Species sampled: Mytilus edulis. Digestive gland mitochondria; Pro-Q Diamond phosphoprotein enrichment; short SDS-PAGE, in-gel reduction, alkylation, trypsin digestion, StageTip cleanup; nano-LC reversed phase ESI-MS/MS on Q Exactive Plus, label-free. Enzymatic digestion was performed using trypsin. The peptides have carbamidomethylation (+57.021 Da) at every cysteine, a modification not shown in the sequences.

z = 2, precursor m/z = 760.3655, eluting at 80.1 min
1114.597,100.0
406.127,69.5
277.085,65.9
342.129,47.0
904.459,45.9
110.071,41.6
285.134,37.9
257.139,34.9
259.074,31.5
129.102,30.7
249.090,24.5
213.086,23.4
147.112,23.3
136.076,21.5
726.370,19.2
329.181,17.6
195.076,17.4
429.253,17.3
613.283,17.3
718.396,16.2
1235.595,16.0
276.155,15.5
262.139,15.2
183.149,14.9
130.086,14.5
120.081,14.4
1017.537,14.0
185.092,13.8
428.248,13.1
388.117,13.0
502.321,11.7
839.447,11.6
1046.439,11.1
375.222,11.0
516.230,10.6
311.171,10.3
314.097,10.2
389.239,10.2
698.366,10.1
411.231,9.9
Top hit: M[Oxidation]EEPLGETDLIEK, probability 99%
Calculated mass: 1518.7123 Da | Precursor error: +2.7 ppm | Protein: Glycine cleavage system P protein (MEDL_18607, A0A8S3R8L1) | Taxon: Mytilus edulis
Fragment matches: y1-H2O at 129.102 | y1-NH3 at 130.086 | y1 at 147.112 | b2-CH4SO at 213.086 | a2 at 249.090 | b2-H2O at 259.074 | y2 at 276.155 | b2 at 277.085 | b3-CH4SO at 342.129 | b3-H2O at 388.117 | y3 at 389.239 | b3 at 406.127 | y4 at 502.321 | int PLGETD at 613.283 | y6 at 718.396 | y8 at 904.459 | y9 at 1017.537 | y10 at 1114.597